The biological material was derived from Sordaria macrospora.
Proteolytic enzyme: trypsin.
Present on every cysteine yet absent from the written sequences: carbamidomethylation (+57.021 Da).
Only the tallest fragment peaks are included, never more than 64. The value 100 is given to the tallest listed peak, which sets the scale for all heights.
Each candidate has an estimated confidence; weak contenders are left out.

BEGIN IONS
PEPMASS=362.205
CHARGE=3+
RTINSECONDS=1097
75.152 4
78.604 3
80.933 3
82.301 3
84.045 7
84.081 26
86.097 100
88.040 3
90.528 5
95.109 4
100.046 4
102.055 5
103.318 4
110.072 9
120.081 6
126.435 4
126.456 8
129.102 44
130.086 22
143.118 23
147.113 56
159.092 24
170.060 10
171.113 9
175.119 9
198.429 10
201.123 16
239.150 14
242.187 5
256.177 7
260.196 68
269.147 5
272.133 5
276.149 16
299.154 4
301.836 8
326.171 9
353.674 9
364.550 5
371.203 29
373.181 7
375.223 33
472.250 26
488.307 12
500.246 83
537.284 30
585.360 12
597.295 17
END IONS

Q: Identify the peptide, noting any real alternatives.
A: VRDEPLDIK, 99%

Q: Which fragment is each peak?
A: 84.05 [immonium E-H2O] | 84.08 [immonium K-NH3] | 86.10 [immonium L/I] | 88.04 [immonium D] | 102.06 [immonium E] | 120.08 [b2-NH3(2+)] | 129.10 [y1-H2O] | 130.09 [y1-NH3] | 147.11 [y1] | 239.15 [b2-NH3] | 242.19 [y2-H2O] | 256.18 [b2] | 260.20 [y2] | 272.13 [int. RD] | 299.15 [b5(2+)] | 326.17 [int. PLD] | 371.20 [b3] | 375.22 [y3] | 472.25 [a4] | 488.31 [y4] | 500.25 [b4] | 585.36 [y5] | 597.30 [b5]

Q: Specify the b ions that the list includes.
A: b2, b3, b4 and b5.